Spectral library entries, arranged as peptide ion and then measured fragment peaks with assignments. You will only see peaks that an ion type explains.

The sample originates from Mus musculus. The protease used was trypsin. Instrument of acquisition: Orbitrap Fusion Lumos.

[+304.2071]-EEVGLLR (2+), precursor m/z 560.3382
x=158.092 y=4.9 y1-NH3
x=175.119 y=29.2 y1
x=271.176 y=8.6 y2-NH3
x=288.203 y=2.7 y2
x=305.214 y=6.3 tag ion
x=458.308 y=100.0 y4
x=662.367 y=27.0 b3
x=719.388 y=15.5 b4
x=804.477 y=5.4 a5
x=832.472 y=18.5 b5
Assignment confidence: fairly high, 85%

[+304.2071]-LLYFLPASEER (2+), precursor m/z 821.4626
x=120.081 y=24.3 F immonium
x=136.075 y=9.3 Y immonium
x=175.119 y=63.0 y1
x=211.144 y=10.3 internal LP
x=304.161 y=41.7 y2
x=305.214 y=48.4 tag ion
x=385.172 y=9.7 internal PASE
x=390.303 y=38.6 a1
x=418.298 y=100.0 b1
x=520.235 y=8.7 y4
x=531.382 y=45.7 b2
x=671.300 y=23.6 y6-NH3
x=688.325 y=42.4 y6
x=694.445 y=48.4 b3
x=801.410 y=21.1 y7
x=813.520 y=11.7 a4
x=841.513 y=52.3 b4
x=948.480 y=22.2 y8
x=954.597 y=41.0 b5
x=1111.540 y=39.5 y9
x=1224.624 y=48.0 y10
Assignment confidence: high, 99%

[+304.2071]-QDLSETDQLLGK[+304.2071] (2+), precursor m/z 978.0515
x=305.214 y=41.5 tag ion
x=405.278 y=10.9 a1
x=433.272 y=46.2 b1
x=451.319 y=46.2 y1
x=508.341 y=100.0 y2
x=548.299 y=88.1 b2
x=621.425 y=54.2 y3
x=633.389 y=10.7 a3
x=661.383 y=41.7 b3
x=730.405 y=7.9 b4-H2O
x=734.508 y=28.8 y4
x=748.415 y=28.4 b4
x=845.542 y=15.8 y5-NH3
x=849.464 y=10.7 a5
x=862.566 y=23.2 y5
x=877.457 y=35.3 b5
x=960.568 y=17.5 y6-NH3
x=969.047 y=6.1 p-H2O++
x=1078.640 y=16.1 y7
x=1093.531 y=69.5 b7
x=1193.593 y=14.2 a8
x=1207.681 y=7.6 y8
x=1221.588 y=58.2 b8
x=1294.711 y=12.9 y9
x=1306.681 y=11.5 a9
x=1334.673 y=41.8 b9
x=1407.801 y=10.3 y10
x=1447.757 y=24.0 b10
x=1504.785 y=6.1 b11
x=1522.820 y=14.4 y11
Assignment confidence: high, 99%

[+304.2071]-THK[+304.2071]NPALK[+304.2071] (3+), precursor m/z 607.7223
x=110.071 y=11.0 H immonium
x=305.214 y=41.6 tag ion
x=406.262 y=31.4 b1
x=451.319 y=71.2 y1
x=543.320 y=21.2 b2
x=564.403 y=37.1 y2
x=635.440 y=11.8 y3
x=732.493 y=100.0 y4
x=846.534 y=37.3 y5
x=975.622 y=38.2 b3
x=1061.671 y=13.0 a4
x=1089.665 y=79.9 b4
x=1186.718 y=11.9 b5
x=1229.762 y=10.0 a6
x=1257.755 y=29.3 b6
x=1278.838 y=21.9 y6
x=1370.840 y=19.6 b7
x=1415.898 y=16.6 y7
Assignment confidence: high, 99%